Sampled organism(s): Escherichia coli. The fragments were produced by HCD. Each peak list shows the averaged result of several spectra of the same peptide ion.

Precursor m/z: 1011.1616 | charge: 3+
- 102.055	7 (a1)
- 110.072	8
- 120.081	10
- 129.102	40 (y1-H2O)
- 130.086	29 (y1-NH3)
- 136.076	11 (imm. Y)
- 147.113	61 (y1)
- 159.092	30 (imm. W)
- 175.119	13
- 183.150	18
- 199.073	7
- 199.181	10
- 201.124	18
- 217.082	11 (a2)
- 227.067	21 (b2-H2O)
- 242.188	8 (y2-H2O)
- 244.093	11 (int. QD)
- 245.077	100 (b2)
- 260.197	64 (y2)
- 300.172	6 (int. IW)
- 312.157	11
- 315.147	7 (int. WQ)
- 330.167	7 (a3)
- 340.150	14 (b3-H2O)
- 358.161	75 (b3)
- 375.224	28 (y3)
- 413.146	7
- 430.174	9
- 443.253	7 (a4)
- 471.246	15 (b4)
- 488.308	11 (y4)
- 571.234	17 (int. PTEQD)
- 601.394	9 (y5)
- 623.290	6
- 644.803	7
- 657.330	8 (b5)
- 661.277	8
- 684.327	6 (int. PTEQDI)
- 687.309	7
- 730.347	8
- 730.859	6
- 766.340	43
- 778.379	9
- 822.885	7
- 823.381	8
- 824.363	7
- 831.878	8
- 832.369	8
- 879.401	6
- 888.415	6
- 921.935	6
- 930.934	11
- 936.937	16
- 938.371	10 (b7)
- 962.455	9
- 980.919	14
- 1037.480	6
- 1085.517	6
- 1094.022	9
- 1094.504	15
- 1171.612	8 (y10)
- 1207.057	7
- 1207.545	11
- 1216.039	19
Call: EDLIWQDPLPQPIYNPTEQDIIDLK + a potassium ion in place of a proton (+37.956 Da) (site open), probable, 90%
Protein match: Catalase-peroxidase (katG, P13029)
Location: 430-454
Protein's organism: Escherichia coli